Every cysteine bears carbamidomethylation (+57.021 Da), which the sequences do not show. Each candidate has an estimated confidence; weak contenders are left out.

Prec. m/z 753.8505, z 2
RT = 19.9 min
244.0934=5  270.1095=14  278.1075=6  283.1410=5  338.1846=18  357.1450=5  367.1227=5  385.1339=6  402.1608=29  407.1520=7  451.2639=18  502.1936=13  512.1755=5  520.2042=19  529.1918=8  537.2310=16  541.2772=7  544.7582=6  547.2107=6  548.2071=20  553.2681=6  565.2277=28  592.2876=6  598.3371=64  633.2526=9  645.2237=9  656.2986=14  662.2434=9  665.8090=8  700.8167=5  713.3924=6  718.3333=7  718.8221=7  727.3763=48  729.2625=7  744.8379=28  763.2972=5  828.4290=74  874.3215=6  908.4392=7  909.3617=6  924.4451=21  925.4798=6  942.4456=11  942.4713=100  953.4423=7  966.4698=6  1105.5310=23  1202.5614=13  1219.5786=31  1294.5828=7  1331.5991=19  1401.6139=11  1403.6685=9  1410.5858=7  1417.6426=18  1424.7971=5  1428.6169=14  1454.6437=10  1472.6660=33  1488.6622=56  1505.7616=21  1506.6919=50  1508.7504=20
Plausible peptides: {"ASENYNTEFIYR": "secure, 99%"}
Modifications: none | Chemical formula: C67H95N17O23 | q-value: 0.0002 | Stretches of unproven order: S2-E3, Y11-R12
Peaks accounted for:
244.0934=5 [int(EN)]  270.1095=14 [b3-H2O]  278.1075=6 [unassigned]  283.1410=5 [unassigned]  338.1846=18 [y2]  357.1450=5 [unassigned]  367.1227=5 [unassigned]  385.1339=6 [b4-NH3]  402.1608=29 [b4]  407.1520=7 [unassigned]  451.2639=18 [y3]  502.1936=13 [unassigned]  512.1755=5 [unassigned]  520.2042=19 [unassigned]  529.1918=8 [unassigned]  537.2310=16 [a5]  541.2772=7 [unassigned]  544.7582=6 [y8-NH3^2]  547.2107=6 [b5-H2O]  548.2071=20 [b5-NH3]  553.2681=6 [y8^2]  565.2277=28 [b5]  592.2876=6 [unassigned]  598.3371=64 [y4]  633.2526=9 [unassigned]  645.2237=9 [unassigned]  656.2986=14 [unassigned]  662.2434=9 [b6-NH3]  665.8090=8 [y10-H2O^2]  700.8167=5 [unassigned]  713.3924=6 [unassigned]  718.3333=7 [y11^2]  718.8221=7 [unassigned]  727.3763=48 [y5]  729.2625=7 [unassigned]  744.8379=28 [parent-H2O^2]  763.2972=5 [b7-NH3]  828.4290=74 [y6]  874.3215=6 [unassigned]  908.4392=7 [unassigned]  909.3617=6 [b8]  924.4451=21 [y7-H2O]  925.4798=6 [unassigned]  942.4456=11 [unassigned]  942.4713=100 [y7]  953.4423=7 [unassigned]  966.4698=6 [unassigned]  1105.5310=23 [y8]  1202.5614=13 [y9-NH3]  1219.5786=31 [y9]  1294.5828=7 [unassigned]  1331.5991=19 [y10-NH3]  1401.6139=11 [unassigned]  1403.6685=9 [unassigned]  1410.5858=7 [unassigned]  1417.6426=18 [y11-H2O]  1424.7971=5 [unassigned]  1428.6169=14 [unassigned]  1454.6437=10 [unassigned]  1472.6660=33 [unassigned]  1488.6622=56 [unassigned]  1505.7616=21 [unassigned]  1506.6919=50 [parent]  1508.7504=20 [unassigned]

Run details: Protease used: trypsin. Spectra were acquired on timsTOF Pro.